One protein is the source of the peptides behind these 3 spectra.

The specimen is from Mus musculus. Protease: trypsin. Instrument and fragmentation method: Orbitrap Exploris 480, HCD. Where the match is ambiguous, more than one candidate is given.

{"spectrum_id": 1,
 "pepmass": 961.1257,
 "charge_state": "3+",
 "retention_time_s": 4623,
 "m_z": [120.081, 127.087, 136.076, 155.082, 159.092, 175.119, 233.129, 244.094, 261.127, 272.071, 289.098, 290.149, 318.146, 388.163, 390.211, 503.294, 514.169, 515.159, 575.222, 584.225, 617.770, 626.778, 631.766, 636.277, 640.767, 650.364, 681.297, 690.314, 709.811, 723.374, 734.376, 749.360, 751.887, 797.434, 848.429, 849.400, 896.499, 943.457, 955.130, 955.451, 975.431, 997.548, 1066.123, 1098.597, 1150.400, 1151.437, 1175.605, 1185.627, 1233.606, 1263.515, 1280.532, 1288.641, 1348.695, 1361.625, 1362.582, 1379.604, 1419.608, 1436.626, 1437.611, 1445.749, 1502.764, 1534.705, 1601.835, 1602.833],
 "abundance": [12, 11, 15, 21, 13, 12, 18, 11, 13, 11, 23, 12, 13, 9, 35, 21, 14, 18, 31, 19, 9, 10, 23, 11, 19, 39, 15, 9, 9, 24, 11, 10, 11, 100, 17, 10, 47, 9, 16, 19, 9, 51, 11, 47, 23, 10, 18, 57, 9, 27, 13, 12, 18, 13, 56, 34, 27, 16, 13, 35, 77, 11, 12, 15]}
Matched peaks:
- y1, 175.119
- y3, 390.211
- y4, 503.294
- y5, 650.364
- y6, 797.434
- y7, 896.499
- y8, 997.548
- y9, 1098.597
- y10, 1185.627
- y11, 1348.695
- y12, 1445.749
- y12^2, 723.374
- y13, 1502.764
- y13^2, 751.887
- y14, 1601.835
- y21^2, 1175.605
- b2, 289.098
- b10^2, 584.225
- b11, 1280.532
- b11^2, 640.767
- b12, 1379.604
- b12^2, 690.314
- b13, 1436.626
- y23-NH3^2, 1288.641
- b2-NH3, 272.071
- b4-H2O, 514.169
- b4-NH3, 515.159
- b10-H2O^2, 575.222
- b11-NH3, 1263.515
- b11-H2O^2, 631.766
- b12-NH3, 1362.582
- b12-H2O^2, 681.297
- b13-NH3, 1419.608
- b13-H2O^2, 709.811
- p-H2O^3, 955.130
- p-NH3^3, 955.451
- int GP-CO, 127.087
- int GP, 155.082
- int QD, 244.094
- int GPY, 318.146
- int PTGHQD, 636.277
- F immonium, 120.081
- Y immonium, 136.076
- y14 13C, 1602.833
Proposed sequence: QC[+57.0215]QDPTGHQDLVGPYSTTVFFISQR, 0.99

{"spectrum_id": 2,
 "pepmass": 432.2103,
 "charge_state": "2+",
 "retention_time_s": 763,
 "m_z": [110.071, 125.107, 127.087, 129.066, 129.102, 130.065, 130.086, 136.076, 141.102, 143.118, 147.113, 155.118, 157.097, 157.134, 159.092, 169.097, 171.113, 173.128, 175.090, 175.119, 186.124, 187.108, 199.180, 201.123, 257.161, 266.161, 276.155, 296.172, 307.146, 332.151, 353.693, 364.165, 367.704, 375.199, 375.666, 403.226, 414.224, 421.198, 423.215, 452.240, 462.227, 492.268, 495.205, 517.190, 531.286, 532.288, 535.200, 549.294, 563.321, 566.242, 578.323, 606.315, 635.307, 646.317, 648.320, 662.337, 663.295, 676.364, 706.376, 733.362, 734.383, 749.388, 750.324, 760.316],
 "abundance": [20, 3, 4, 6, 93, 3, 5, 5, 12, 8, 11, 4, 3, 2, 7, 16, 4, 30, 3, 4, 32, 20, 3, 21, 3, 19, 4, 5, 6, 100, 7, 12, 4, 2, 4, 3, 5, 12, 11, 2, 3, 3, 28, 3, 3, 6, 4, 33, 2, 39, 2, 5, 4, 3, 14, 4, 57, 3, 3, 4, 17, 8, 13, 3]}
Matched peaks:
- y1, 147.113
- y2, 307.146
- y3, 364.165
- y4, 495.205
- y5, 566.242
- y6, 663.295
- y6^2, 332.151
- y7, 750.324
- y7^2, 375.666
- b2, 201.123
- y1-H2O, 129.102
- y1-NH3, 130.086
- a2, 173.128
- int PA-CO, 141.102
- int PA, 169.097
- int PAMGC[+57.0215], 517.190
Proposed sequence: LSPAMGC[+57.0215]K, 0.99

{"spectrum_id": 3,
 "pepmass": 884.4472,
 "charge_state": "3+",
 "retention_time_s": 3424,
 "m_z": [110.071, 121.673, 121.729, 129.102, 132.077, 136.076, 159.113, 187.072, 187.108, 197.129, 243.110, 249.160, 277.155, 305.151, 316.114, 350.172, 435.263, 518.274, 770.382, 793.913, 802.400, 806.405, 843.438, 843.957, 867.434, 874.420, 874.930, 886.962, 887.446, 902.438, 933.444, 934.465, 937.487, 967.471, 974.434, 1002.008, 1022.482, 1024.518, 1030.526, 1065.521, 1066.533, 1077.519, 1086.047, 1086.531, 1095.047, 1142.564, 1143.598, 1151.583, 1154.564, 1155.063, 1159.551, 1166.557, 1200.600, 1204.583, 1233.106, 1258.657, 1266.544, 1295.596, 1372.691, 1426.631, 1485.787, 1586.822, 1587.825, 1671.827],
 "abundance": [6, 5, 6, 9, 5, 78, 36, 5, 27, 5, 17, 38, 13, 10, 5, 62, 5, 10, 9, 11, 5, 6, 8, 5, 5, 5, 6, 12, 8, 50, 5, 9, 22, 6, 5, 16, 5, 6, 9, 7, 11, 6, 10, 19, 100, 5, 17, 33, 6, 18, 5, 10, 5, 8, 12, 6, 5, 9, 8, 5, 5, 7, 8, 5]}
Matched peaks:
- y4, 518.274
- y8, 902.438
- y9, 1030.526
- y11, 1258.657
- y12, 1372.691
- y13, 1485.787
- y14, 1586.822
- y14^2, 793.913
- y15^2, 843.438
- y16^2, 886.962
- y17^2, 937.487
- y18^2, 1002.008
- y19^2, 1066.533
- y20^2, 1095.047
- y21^2, 1151.583
- y22^2, 1233.106
- b2, 187.108
- b3, 350.172
- b10, 1065.521
- b11, 1166.557
- y1-H2O, 129.102
- y20-H2O^2, 1086.047
- y20-NH3^2, 1086.531
- y21-H2O^2, 1142.564
- a2, 159.113
- int GE, 187.072
- int YI-CO, 249.160
- int YI, 277.155
- int GEE, 316.114
- H immonium, 110.071
- Y immonium, 136.076
- y14 13C, 1587.825
Proposed sequence: SVYIGEETSVTLNDLKPATDYHAK, 0.99

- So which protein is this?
  Fibronectin type-III domain-containing protein 3A (Fndc3a, Q8BX90).

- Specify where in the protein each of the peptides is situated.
  SVYIGEETSVTLNDLKPATDYHAK (323-346), LSPAMGCK (433-440), QCQDPTGHQDLVGPYSTTVFFISQR (1123-1147).

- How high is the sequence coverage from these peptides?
  Residues covered: 57; residues in the protein: 1198; coverage: 5%.